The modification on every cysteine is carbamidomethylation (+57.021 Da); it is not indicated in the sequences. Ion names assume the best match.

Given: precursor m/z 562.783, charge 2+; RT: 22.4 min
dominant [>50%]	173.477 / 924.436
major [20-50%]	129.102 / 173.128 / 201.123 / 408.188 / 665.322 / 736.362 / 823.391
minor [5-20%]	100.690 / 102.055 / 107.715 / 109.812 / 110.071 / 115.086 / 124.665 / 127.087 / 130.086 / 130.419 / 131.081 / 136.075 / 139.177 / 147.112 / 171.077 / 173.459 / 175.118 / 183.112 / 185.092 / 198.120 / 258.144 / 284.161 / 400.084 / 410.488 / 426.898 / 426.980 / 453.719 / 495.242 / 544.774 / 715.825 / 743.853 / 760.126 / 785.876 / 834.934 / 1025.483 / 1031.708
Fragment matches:
y_1: 147.112
y_3: 408.188
y_6: 665.322
y_7: 736.362
y_8: 823.391
y_9: 924.436
y_10: 1025.483
b_2: 201.123
y_1-H2O: 129.102
y_1-NH3: 130.086
y_9-H2O(2+): 453.719
b_2-H2O: 183.112
b_3-H2O: 284.161
a_2: 173.128
int(GTV): 258.144
Leading candidate: VTTSAGTVTCK
Est. probability: 0.99
Modifications: only the fixed ones
Formula: C45H81N13O18S
Explained intensity: 48%

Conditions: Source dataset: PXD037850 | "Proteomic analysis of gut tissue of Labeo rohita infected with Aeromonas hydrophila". The sample under study is from Labeo rohita. Protease for the digest: trypsin. Mass spectrometer: Orbitrap Fusion. Fragmentation method: HCD.